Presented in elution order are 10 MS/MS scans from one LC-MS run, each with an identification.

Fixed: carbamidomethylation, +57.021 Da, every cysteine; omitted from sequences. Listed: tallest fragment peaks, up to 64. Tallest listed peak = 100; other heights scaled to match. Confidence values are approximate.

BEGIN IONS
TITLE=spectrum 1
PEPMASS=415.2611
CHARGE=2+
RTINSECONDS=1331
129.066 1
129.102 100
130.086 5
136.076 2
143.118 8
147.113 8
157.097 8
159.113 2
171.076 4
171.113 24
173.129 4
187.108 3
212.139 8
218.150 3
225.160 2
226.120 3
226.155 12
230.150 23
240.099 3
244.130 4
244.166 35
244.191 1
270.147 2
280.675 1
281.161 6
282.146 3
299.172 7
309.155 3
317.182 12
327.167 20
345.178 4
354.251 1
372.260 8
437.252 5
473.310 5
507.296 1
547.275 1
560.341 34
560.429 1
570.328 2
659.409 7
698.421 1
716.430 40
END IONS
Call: IGVSTKPK - 99%
Cleavages seen: 7 of 7 | Taxon: Treponema denticola | Precursor neutral mass: 828.508 Da
Peaks accounted for: 147.113 is y1 +K, 244.166 is y2 +P, 372.260 is y3 +K, 473.310 is y4 +T, 560.341 is y5 +S, 280.675 is y5^2, 659.409 is y6 +V, 716.430 is y7 +G, 171.113 is b2 +IG, 129.102 is y1-18, 130.086 is y1-17, 226.155 is y2-18, 354.251 is y3-18, 698.421 is y7-18, 143.118 is a2, 157.097 is int(GV), 159.113 is int(VS-28), 187.108 is int(VS), 212.139 is int(TK-18), 226.120 is int(GVS-18), 230.150 is int(TK), 244.130 is int(GVS), 299.172 is int(STK-18), 317.182 is int(STK), 345.178 is int(GVST)

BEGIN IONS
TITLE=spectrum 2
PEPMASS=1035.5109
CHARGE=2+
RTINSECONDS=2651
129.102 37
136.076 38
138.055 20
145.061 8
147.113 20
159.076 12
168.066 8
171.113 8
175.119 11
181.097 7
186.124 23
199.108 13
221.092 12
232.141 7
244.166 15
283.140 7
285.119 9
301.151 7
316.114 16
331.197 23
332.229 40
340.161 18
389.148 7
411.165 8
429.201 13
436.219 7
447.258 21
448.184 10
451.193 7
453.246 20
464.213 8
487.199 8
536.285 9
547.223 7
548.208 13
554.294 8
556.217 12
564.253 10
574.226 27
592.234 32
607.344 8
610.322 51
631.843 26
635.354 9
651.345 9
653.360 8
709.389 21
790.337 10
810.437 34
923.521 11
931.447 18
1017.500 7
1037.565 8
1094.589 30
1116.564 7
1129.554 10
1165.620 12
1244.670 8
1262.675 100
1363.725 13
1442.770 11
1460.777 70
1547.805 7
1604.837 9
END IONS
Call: YGTGSGSPTPAGNITVYDGKK - 99%
Cleavages seen: 16 of 20 | Taxon: Treponema denticola | Precursor neutral mass: 2069.007 Da
Peaks accounted for: 147.113 is y1 +K, 332.229 is y3 +GK, 447.258 is y4 +D, 610.322 is y5 +Y, 709.389 is y6 +V, 810.437 is y7 +T, 923.521 is y8 +I, 1037.565 is y9 +N, 1094.589 is y10 +G, 1165.620 is y11 +A, 1262.675 is y12 +P, 631.843 is y12^2, 1363.725 is y13 +T, 1460.777 is y14 +P, 1547.805 is y15 +S, 1604.837 is y16 +G, 221.092 is b2 +YG, 129.102 is y1-18, 1244.670 is y12-18, 1442.770 is y14-18, 448.184 is b5-18, 592.234 is b7-18, 790.337 is b9-18, 145.061 is int(GS), 159.076 is int(GT), 171.113 is int(PT-28), 181.097 is int(PT-18), 186.124 is int(GK), 199.108 is int(PT), 301.151 is int(DGK), 340.161 is int(PAGN), 453.246 is int(PAGNI), 464.213 is int(YDGK), 554.294 is int(PAGNIT), 136.076 is imm Y

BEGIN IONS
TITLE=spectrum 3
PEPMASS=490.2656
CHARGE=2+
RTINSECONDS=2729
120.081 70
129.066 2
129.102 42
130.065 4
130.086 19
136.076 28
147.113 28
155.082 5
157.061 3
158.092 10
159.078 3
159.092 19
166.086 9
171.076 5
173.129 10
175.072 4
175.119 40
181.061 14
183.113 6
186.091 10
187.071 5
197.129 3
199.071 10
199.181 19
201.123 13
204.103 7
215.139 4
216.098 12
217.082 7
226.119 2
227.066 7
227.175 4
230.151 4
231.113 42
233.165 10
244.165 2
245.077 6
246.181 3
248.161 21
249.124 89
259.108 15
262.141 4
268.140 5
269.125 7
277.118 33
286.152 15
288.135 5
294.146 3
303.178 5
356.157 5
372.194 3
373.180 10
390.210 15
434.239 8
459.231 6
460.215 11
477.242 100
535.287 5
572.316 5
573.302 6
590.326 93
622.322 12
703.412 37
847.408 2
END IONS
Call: EFIISSQR - 99%
Cleavages seen: 4 of 7 | Taxon: Treponema denticola | Precursor neutral mass: 978.517 Da
Peaks accounted for: 175.119 is y1 +R, 303.178 is y2 +Q, 477.242 is y4 +SS, 703.412 is y6 +II, 277.118 is b2 +EF, 158.092 is y1-17, 286.152 is y2-17, 373.180 is y3-17, 459.231 is y4-18, 460.215 is y4-17, 573.302 is y5-17, 259.108 is b2-18, 372.194 is b3-18, 249.124 is a2, 157.061 is int(SS-18), 173.129 is int(IS-28), 175.072 is int(SS), 183.113 is int(IS-18), 199.181 is int(II-28), 201.123 is int(IS), 216.098 is int(SQ), 227.175 is int(II), 120.081 is imm F

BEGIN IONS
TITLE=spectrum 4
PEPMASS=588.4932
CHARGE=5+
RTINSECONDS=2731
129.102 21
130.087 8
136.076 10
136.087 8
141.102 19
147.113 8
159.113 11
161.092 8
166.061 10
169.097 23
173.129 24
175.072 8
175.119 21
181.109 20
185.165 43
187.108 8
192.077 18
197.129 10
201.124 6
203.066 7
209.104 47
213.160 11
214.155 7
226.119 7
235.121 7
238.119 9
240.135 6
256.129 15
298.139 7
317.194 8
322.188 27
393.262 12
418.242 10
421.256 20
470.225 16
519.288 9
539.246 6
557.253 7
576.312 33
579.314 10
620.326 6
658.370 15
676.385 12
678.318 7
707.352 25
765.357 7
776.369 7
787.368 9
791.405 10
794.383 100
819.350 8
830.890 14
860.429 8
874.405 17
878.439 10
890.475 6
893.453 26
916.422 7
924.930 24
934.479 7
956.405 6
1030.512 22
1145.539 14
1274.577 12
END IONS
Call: VLAHPASVDSITSSGNKEDHVSMGTTAAR - 99%
Cleavages seen: 19 of 28 | Taxon: Treponema denticola | Precursor neutral mass: 2937.430 Da
Peaks accounted for: 175.119 is y1 +R, 317.194 is y3 +AA, 418.242 is y4 +T, 519.288 is y5 +T, 576.312 is y6 +G, 707.352 is y7 +M, 794.383 is y8 +S, 893.453 is y9 +V, 1030.512 is y10 +H, 1145.539 is y11 +D, 1274.577 is y12 +E, 787.368 is y15^2 +GNK, 830.890 is y16^2 +S, 874.405 is y17^2 +S, 924.930 is y18^2 +T, 213.160 is b2 +VL, 421.256 is b4 +AH, 676.385 is b7 +PAS, 890.475 is b9 +VD, 776.369 is y8-18, 916.422 is y18-17^2, 658.370 is b7-18, 185.165 is a2, 393.262 is a4, 141.102 is int(PA-28), 159.113 is int(SV-28), 169.097 is int(PA), 173.129 is int(SI-28), 175.072 is int(SS), 181.109 is int(AH-28), 187.108 is int(SV), 201.124 is int(SI), 203.066 is int(DS), 209.104 is int(AH), 235.121 is int(HP), 238.119 is int(PAS-18), 256.129 is int(PAS), 322.188 is int(LAH), 470.225 is int(PASVD), 557.253 is int(PASVDS)

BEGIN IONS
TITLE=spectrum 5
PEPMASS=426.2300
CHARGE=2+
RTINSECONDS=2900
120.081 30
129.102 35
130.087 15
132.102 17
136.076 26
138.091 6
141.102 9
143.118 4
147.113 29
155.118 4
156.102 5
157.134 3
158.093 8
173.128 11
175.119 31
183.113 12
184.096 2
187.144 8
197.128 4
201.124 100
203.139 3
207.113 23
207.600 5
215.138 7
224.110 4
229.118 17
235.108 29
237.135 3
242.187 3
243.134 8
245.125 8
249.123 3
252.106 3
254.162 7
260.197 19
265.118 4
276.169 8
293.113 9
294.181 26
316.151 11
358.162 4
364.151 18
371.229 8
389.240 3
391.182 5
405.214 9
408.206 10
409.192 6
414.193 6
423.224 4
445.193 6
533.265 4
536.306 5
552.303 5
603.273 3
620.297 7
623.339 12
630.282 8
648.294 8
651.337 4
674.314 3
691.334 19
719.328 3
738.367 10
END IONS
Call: LSDLEFK - 99%
Cleavages seen: 6 of 6 | Taxon: Treponema denticola | Precursor neutral mass: 850.445 Da
Peaks accounted for: 147.113 is y1 +K, 294.181 is y2 +F, 423.224 is y3 +E, 536.306 is y4 +L, 651.337 is y5 +D, 738.367 is y6 +S, 201.124 is b2 +LS, 316.151 is b3 +D, 129.102 is y1-18, 130.087 is y1-17, 276.169 is y2-18, 405.214 is y3-18, 183.113 is b2-18, 173.128 is a2, 358.162 is int(DLE), 445.193 is int(SDLE), 120.081 is imm F

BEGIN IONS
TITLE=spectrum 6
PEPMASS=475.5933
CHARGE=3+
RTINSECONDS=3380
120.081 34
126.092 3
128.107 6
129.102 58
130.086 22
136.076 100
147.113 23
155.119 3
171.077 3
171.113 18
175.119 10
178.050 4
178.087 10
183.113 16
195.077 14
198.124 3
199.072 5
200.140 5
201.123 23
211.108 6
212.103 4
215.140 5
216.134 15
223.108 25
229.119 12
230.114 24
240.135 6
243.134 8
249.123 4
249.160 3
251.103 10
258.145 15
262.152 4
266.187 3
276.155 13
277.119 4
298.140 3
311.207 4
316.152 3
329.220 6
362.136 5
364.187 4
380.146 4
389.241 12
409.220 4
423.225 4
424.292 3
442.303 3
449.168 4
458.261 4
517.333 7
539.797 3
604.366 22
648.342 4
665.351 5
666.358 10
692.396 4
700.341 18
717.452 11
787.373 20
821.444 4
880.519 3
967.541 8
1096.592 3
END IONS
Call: TQVESYLSKLEK - 99%
Cleavages seen: 10 of 11 | Taxon: Treponema denticola | Precursor neutral mass: 1423.758 Da
Peaks accounted for: 147.113 is y1 +K, 276.155 is y2 +E, 389.241 is y3 +L, 517.333 is y4 +K, 604.366 is y5 +S, 717.452 is y6 +L, 880.519 is y7 +Y, 967.541 is y8 +S, 1096.592 is y9 +E, 230.114 is b2 +TQ, 129.102 is y1-18, 130.086 is y1-17, 258.145 is y2-18, 539.797 is y9-18^2, 212.103 is b2-18, 298.140 is int(VES-18), 311.207 is int(LSK-18), 316.152 is int(VES), 329.220 is int(LSK), 362.136 is int(ESY-18), 364.187 is int(SYL), 380.146 is int(ESY), 442.303 is int(LSKL), 458.261 is int(SKLE), 136.076 is imm Y

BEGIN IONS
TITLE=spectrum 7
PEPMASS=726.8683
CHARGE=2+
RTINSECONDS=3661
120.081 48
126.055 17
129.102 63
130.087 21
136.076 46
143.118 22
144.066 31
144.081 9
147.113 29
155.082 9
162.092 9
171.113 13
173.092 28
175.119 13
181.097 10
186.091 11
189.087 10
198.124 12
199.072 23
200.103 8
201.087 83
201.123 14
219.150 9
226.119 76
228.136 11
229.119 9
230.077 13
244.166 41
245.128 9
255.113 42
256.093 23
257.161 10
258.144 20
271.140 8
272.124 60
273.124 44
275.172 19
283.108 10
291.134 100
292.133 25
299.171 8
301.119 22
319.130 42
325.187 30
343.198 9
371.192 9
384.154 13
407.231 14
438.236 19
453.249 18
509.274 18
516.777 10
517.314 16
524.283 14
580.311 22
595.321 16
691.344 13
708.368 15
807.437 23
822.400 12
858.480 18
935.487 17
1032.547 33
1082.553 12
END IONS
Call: AEAVFLEQASYPK - 90%
Cleavages seen: 8 of 12 | Taxon: Treponema denticola | Precursor neutral mass: 1451.722 Da
Peaks accounted for: 147.113 is y1 +K, 244.166 is y2 +P, 407.231 is y3 +Y, 822.400 is y7, 935.487 is y8 +L, 1082.553 is y9 +F, 201.087 is b2 +AE, 272.124 is b3 +A, 371.192 is b4 +V, 129.102 is y1-18, 130.087 is y1-17, 173.092 is a2, 343.198 is a4, 120.081 is imm F, 136.076 is imm Y

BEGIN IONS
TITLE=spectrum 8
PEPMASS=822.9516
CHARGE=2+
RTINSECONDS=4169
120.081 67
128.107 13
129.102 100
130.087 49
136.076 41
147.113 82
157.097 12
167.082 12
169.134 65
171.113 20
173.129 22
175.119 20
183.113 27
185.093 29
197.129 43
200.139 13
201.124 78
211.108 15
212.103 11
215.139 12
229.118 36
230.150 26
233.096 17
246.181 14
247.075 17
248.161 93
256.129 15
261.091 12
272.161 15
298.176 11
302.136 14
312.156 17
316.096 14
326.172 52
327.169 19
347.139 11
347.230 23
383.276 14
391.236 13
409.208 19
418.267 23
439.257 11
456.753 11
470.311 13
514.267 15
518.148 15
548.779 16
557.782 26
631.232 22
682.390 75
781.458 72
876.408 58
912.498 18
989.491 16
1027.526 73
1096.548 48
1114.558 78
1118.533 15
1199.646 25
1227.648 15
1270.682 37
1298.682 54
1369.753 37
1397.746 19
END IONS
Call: RLISPDVMDSIAVTK - 99%
Cleavages seen: 11 of 14 | Taxon: Treponema denticola | Precursor neutral mass: 1643.889 Da
Peaks accounted for: 147.113 is y1 +K, 248.161 is y2 +T, 347.230 is y3 +V, 418.267 is y4 +A, 383.276 is b3 +RLI, 470.311 is b4 +S, 682.390 is b6 +PD, 781.458 is b7 +V, 391.236 is b7^2, 912.498 is b8 +M, 456.753 is b8^2, 1027.526 is b9 +D, 514.267 is b9^2, 1114.558 is b10 +S, 557.782 is b10^2, 1227.648 is b11 +I, 1298.682 is b12 +A, 1397.746 is b13 +V, 129.102 is y1-18, 130.087 is y1-17, 230.150 is y2-18, 1096.548 is b10-18, 548.779 is b10-18^2, 1199.646 is a11, 1270.682 is a12, 1369.753 is a13, 157.097 is int(SP-28), 167.082 is int(SP-18), 171.113 is int(AV), 173.129 is int(IS-28), 183.113 is int(IS-18), 185.093 is int(SP), 201.124 is int(IS), 247.075 is int(MD), 272.161 is int(SIA), 298.176 is int(ISP), 312.156 is int(PDV)

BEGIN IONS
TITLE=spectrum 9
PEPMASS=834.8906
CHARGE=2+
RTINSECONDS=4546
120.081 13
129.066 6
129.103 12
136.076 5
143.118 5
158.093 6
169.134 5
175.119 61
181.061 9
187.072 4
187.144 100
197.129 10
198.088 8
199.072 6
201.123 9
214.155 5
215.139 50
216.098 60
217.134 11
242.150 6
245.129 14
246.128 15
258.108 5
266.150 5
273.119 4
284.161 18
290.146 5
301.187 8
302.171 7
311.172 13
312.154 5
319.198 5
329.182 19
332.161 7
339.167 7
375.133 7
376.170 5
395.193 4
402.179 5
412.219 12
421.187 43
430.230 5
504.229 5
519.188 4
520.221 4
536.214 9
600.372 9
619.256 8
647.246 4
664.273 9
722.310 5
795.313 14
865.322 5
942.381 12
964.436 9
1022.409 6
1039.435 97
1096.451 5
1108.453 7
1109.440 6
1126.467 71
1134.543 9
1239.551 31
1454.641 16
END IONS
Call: TLSQLSPFMQDMDR - 99%
Cleavages seen: 12 of 13 | Taxon: Treponema denticola | Precursor neutral mass: 1667.767 Da
Peaks accounted for: 175.119 is y1 +R, 290.146 is y2 +D, 421.187 is y3 +M, 536.214 is y4 +D, 664.273 is y5 +Q, 795.313 is y6 +M, 942.381 is y7 +F, 1039.435 is y8 +P, 520.221 is y8^2, 1126.467 is y9 +S, 1239.551 is y10 +L, 1454.641 is y12 +SQ, 215.139 is b2 +TL, 302.171 is b3 +S, 430.230 is b4 +Q, 158.093 is y1-17, 273.119 is y2-17, 519.188 is y4-17, 647.246 is y5-17, 1022.409 is y8-17, 1108.453 is y9-18, 1109.440 is y9-17, 197.129 is b2-18, 284.161 is b3-18, 412.219 is b4-18, 187.144 is a2, 198.088 is int(SQ-18), 201.123 is int(LS), 214.155 is int(QL-28), 216.098 is int(SQ), 217.134 is int(PF-28), 242.150 is int(QL), 245.129 is int(PF), 311.172 is int(LSQ-18), 329.182 is int(LSQ), 332.161 is int(SPF), 375.133 is int(MQD), 376.170 is int(PFM), 504.229 is int(PFMQ), 619.256 is int(PFMQD), 120.081 is imm F

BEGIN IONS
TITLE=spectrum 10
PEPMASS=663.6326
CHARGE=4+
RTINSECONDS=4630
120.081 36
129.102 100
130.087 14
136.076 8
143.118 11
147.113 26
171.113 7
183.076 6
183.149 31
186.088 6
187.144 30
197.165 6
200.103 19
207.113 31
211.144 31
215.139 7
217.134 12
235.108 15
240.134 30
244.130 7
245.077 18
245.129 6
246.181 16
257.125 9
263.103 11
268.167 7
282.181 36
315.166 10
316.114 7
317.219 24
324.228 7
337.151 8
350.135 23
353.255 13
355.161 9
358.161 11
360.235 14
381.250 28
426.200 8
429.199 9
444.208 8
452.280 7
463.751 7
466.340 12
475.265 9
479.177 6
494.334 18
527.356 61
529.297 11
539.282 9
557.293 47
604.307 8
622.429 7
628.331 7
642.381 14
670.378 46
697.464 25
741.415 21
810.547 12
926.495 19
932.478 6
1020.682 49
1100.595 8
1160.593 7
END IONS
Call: KADELIAQGVSFDEKPLLGLPIAVK - 99%
Cleavages seen: 13 of 24 | Taxon: Treponema denticola | Precursor neutral mass: 2650.501 Da
Peaks accounted for: 147.113 is y1 +K, 246.181 is y2 +V, 317.219 is y3 +A, 527.356 is y5 +PI, 697.464 is y7 +GL, 810.547 is y8 +L, 1020.682 is y10 +PL, 315.166 is b3 +KAD, 444.208 is b4 +E, 557.293 is b5 +L, 670.378 is b6 +I, 741.415 is b7 +A, 926.495 is b9 +QG, 463.751 is b9^2, 129.102 is y1-18, 130.087 is y1-17, 426.200 is b4-18, 539.282 is b5-18, 529.297 is a5, 642.381 is a6, 244.130 is int(GVS), 257.125 is int(AQG), 268.167 is int(GLP), 282.181 is int(PIA), 316.114 is int(ADE), 324.228 is int(PLL), 350.135 is int(SFD), 358.161 is int(DEL), 381.250 is int(PLLG), 429.199 is int(ADEL), 479.177 is int(SFDE), 494.334 is int(PLLGL), 120.081 is imm F

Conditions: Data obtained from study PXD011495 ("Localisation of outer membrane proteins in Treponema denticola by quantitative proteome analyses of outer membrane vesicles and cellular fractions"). Species of origin: Treponema denticola ATCC 35405. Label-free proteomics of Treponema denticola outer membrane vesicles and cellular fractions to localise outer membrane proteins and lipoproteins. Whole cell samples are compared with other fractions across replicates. Conditions of this sample: strain: ATCC 35405. The proteins underwent trypsin digestion. Precursors were fragmented using HCD; instrument: Q Exactive.